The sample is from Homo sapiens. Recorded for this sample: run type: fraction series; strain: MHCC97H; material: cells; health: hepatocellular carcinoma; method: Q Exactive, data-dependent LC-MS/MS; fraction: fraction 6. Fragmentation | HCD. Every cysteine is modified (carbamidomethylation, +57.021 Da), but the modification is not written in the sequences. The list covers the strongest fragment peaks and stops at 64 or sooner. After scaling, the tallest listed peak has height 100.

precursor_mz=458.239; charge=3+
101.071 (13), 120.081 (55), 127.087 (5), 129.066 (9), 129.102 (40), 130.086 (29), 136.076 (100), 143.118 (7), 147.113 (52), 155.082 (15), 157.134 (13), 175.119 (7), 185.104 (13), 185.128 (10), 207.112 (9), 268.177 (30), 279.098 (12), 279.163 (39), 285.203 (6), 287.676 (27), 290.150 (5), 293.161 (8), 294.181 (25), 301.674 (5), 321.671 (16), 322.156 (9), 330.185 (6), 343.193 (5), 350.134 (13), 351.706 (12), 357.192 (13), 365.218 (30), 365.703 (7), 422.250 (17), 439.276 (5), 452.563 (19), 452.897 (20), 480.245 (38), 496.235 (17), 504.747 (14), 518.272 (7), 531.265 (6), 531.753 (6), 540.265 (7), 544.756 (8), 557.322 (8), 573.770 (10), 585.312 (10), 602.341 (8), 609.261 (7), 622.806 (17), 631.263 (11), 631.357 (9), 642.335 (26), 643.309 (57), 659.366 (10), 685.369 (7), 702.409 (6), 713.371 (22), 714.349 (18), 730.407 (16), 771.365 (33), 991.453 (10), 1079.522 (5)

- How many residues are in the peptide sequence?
  Its length is 12 residues.

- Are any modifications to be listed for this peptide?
  Negative.

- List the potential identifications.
  KRPGYGAYDAFK - confident, 99%

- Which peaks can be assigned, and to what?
  136.076,Imm-Y
643.309,y5
120.081,Imm-F
147.113,y1
129.102,y1-H2O
480.245,y4
771.365,y7
365.218,y3
268.177,b2-NH3
130.086,y1-NH3
642.335,b6-NH3
294.181,y2
713.371,b7-NH3
452.897,p-NH3 3+ M+1
452.563,p-NH3 3+
714.349,y6
496.235,y9 2+
422.250,b4-NH3
622.806,y11 2+
321.671,b6-NH3 2+
730.407,b7
155.082,int PG
504.747,b9 2+
357.192,b7-NH3 2+
350.134,int AYD
101.071,int GA-CO
279.098,int YD
659.366,b6
991.453,y9
585.312,b5-NH3
322.156,y5 2+
129.066,int GA
544.756,y10 2+
602.341,b5
293.161,b5-NH3 2+
365.703,b7 2+
540.265,b10 2+
285.203,b2
702.409,a7
531.265,b10-H2O 2+
531.753,b10-NH3 2+
330.185,b6 2+
127.087,int PG-CO
439.276,b4
301.674,b5 2+
1079.522,b10

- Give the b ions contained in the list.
  b2, b4, b5, b6, b7, b9 and b10.